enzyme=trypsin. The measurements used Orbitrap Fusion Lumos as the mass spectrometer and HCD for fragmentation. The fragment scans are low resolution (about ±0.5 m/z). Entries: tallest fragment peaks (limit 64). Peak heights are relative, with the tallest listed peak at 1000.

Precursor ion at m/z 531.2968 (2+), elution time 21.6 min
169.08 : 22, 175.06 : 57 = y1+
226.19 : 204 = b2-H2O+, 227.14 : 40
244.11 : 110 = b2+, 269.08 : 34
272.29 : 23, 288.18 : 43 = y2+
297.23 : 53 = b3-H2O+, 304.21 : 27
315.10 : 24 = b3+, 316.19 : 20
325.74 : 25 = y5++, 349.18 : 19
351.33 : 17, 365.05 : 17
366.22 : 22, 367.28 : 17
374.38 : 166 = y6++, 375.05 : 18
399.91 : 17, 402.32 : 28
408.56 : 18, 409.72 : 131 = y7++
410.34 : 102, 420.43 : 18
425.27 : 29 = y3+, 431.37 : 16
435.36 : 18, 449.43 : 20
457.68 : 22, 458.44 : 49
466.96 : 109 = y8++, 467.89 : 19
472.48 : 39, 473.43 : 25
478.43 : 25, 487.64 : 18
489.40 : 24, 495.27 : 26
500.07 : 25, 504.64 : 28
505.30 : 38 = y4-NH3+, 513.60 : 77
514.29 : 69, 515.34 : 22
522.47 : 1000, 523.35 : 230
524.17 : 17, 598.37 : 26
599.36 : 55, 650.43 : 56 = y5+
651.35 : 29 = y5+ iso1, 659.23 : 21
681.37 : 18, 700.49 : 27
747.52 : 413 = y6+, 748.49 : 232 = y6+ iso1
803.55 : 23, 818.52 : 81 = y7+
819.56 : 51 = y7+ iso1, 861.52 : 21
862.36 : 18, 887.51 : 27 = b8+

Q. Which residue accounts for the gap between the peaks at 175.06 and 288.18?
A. Between the peaks lies a gap of 113.12, matching leucine or isoleucine (L/I), for which the residue mass is 113.08.

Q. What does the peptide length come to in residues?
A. Residues: 9.

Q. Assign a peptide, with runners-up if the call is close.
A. ENAPKPHLR [0.99]

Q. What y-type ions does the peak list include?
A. y1, y2, y3, y5, y6, y7 and y8.

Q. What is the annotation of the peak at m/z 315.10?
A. The peak at m/z 315.10 is the ion b3+, which here means the first 3 residues (ENA), charge 1+.

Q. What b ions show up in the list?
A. b2, b3 and b8.